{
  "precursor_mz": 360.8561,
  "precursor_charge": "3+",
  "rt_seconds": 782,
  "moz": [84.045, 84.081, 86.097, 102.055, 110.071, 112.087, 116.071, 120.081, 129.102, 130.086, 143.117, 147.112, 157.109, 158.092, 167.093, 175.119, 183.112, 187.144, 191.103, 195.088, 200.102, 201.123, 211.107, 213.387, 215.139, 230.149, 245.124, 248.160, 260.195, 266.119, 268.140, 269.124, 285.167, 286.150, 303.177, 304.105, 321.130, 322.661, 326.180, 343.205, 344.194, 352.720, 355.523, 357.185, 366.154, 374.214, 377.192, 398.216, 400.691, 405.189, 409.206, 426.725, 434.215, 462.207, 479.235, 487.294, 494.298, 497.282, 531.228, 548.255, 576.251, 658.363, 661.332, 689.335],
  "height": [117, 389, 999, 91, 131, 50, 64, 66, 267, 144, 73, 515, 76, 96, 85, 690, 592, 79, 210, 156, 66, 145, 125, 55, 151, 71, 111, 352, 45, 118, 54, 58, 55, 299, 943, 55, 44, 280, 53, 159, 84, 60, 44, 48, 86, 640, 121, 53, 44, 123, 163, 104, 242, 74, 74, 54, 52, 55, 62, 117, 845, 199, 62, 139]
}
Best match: EVGHGNLAQR
Assignment confidence: 99%
Could also be: -
Modified residues: none
Calculated mass: 1079.5472 Da
Mass error: -0.7 ppm
Intensity explained: 56%
Backbone bonds with an ion: 7 of 9
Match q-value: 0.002
Residues the ladder does not order: E1-V2, G5-N6
Fragment annotation:
84.045  imm. E-H2O
86.097  imm. L/I
102.055  a1
110.071  imm. H
112.087  imm. R-NH3
157.109  y1-H2O
158.092  y1-NH3
167.093  int. GH-CO
175.119  y1
195.088  int. GH
200.102  int. AQ
201.123  a2
211.107  b2-H2O
285.167  y2-H2O
286.150  y2-NH3
303.177  y2
357.185  y3-NH3
366.154  int. GHGN
374.214  y3
398.216  y7++
405.189  b4-H2O
426.725  y8++
462.207  b5-H2O
487.294  y4
576.251  b6-H2O
658.363  y6
689.335  b7-H2O

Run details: The sample material stems from Maribacter sp. MAR_2009_72. Experimental condition: strain: MAR_2009_72 (DSM 29384); material: cells; medium: HaHa_100V with 0.3 g/L casamino acids; treatment: galactose; dose: 2 g/L; time: harvest at OD600 0.25. The sample was digested using trypsin. Recorded with HCD fragmentation (instrument: Q Exactive HF).